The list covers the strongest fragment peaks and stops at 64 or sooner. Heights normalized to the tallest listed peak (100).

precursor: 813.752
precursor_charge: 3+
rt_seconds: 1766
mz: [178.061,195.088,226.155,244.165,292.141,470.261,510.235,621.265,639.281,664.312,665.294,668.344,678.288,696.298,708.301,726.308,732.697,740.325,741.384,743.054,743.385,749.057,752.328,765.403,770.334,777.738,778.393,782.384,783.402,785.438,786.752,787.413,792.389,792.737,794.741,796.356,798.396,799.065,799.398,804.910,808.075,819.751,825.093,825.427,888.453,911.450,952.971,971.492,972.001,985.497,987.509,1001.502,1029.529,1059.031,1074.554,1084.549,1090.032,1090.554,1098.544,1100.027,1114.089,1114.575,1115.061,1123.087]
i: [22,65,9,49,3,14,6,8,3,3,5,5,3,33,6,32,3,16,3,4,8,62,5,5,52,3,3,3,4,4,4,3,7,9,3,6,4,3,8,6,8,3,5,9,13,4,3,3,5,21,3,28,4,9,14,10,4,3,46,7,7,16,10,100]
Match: GHPPTQILNREREPGSAEPEPK
Estimated confidence: probable
Modified residues: none
Formula: C104H167N33O35
Species: Mus musculus
Neutral mass: 2438.234 Da
Residues the ladder does not order: P4-L8, N9-E13, P14-E18, P19-E20, P21-K22
Fragment matches: [(195.088, "b2+"), (226.155, "y2-H2O+"), (244.165, "y2+"), (292.141, "b3+"), (470.261, "y4+"), (749.057, "y20+++"), (794.741, "y21+++"), (798.396, "y14++"), (804.910, "b14-NH3++"), (808.075, "precursor-NH3+++"), (911.450, "y9+"), (985.497, "b18++"), (1074.554, "y19++"), (1090.032, "b20-NH3++"), (1098.544, "b20++"), (1114.089, "y20-H2O++"), (1114.575, "y20-NH3++"), (1123.087, "y20++")]

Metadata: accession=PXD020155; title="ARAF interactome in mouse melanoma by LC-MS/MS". The sample was prepared from Mus musculus. Sample details: strain: NRAS-mutated mouse melanoma cells; material: cultured melanoma cells; medium: HAM F-12 with 10% fetal bovine serum; extract: anti-ARAF immunoprecipitation, on-bead tryptic digest. Proteins were subjected to digestion with trypsin. Instrument: Q Exactive HF-X, HCD.